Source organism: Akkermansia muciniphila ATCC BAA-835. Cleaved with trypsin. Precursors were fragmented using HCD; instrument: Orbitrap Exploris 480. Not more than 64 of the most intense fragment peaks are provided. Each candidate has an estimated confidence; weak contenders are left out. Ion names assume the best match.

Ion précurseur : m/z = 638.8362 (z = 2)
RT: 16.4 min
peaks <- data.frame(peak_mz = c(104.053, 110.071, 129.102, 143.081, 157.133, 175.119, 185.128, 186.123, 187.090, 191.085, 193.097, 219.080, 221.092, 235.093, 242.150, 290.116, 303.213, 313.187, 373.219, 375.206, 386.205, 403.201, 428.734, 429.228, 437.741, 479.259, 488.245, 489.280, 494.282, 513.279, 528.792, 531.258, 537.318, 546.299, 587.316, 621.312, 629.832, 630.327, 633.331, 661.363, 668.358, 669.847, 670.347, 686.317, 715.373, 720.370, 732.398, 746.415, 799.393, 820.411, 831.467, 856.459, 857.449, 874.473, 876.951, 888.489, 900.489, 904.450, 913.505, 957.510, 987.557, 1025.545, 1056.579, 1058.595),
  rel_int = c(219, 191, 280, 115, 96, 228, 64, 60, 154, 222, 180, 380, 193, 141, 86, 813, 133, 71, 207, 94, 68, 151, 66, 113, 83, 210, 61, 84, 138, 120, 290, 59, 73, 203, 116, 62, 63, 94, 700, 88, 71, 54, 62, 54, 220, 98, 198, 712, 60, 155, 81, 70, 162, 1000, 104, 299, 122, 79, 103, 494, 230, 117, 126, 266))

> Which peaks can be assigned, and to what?
y1 +R (175.119) | y2 +K (303.213) | y4 +GE (489.280) | y5 +G (546.299) | y6 +S (633.331) | y7 +L (746.415) | y8 +Q (874.473) | y8²⁺ (437.741) | y9 +I (987.557) | y9²⁺ (494.282) | y10 +A (1058.595) | b2 +SM (219.080) | b3 +A (290.116) | b4 +I (403.201) | b5 +Q (531.258) | y8-H2O (856.459) | y8-NH3 (857.449) | y8-H2O²⁺ (428.734) | y8-NH3²⁺ (429.228) | a2 (191.085) | a4 (375.206) | precursor-H2O²⁺ (629.832) | precursor-NH3²⁺ (630.327) | internal AI-CO (157.133) | internal AI (185.128) | internal IQ (242.150) | internal AIQ (313.187) | internal QLSG (386.205) | imm M (104.053)

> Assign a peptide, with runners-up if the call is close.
{"SMAIQLSGGEKR": "secure, 99%"}
Apparently also in the isolation window: MMGKTHLIAETGAGQHGVATATAAAR (4+), giving y7 (661.363) | y8 (732.398) | b7 (799.393) | y9 (831.467) | y10 (888.489) | y11 (1025.545)